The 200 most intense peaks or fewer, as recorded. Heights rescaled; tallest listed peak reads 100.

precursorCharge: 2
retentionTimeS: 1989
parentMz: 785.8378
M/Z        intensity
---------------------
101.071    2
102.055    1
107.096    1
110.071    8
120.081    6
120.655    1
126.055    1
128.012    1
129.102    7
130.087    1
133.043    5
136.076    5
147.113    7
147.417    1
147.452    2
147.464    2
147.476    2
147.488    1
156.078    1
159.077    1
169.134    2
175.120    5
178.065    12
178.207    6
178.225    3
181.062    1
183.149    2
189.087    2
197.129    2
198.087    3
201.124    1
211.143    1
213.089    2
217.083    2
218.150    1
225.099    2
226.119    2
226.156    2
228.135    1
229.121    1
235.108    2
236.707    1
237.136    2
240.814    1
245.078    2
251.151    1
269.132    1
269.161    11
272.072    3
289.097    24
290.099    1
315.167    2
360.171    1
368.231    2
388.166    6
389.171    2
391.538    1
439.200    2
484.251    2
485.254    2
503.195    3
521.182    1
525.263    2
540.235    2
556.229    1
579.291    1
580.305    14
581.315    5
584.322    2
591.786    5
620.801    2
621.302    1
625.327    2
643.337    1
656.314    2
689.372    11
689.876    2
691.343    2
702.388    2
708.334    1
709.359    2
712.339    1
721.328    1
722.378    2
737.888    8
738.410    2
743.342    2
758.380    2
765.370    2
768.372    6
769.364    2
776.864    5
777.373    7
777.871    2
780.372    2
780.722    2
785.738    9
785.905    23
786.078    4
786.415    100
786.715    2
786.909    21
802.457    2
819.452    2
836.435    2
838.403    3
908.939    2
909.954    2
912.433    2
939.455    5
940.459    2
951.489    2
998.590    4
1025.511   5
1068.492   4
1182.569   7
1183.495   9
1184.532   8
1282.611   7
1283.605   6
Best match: C[+57.0215]QVDETEEPDVHL
Estimated probability: 99%
Alternative assignments: none close
Theoretical neutral mass: 1569.6617 Da | Error: -0.4 ppm | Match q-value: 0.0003 | Observed mass: 1569.661 Da | Order taken from the database: C1-Q2, P9-D10, H12-L13
Annotated peaks:
mz,ion
289.10,b2
580.31,y5
269.16,y2
1183.50,y10
110.07,H immonium
1282.61,y11
777.37,precursor-H2O 2+ isotope
1283.61,y11 isotope
388.17,b3
939.46,y8
133.04,a1
776.86,precursor-H2O 2+
581.32,y5 isotope
1068.49,y9
272.07,b2-NH3
838.40,y7
503.20,b4
709.36,y6
940.46,y8 isotope
101.07,Q immonium
777.87,precursor-H2O 2+ 2nd isotope
691.34,y6-H2O
368.23,y3
389.17,b3 isotope
290.10,b2 isotope
360.17,a3
251.15,y2-H2O
102.06,E immonium

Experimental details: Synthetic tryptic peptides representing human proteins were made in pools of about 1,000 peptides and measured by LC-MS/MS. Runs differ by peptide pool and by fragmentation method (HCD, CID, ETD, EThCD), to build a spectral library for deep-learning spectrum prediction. The spectra come from Orbitrap Fusion ETD, and fragmentation was by HCD. Source: synthetic peptides.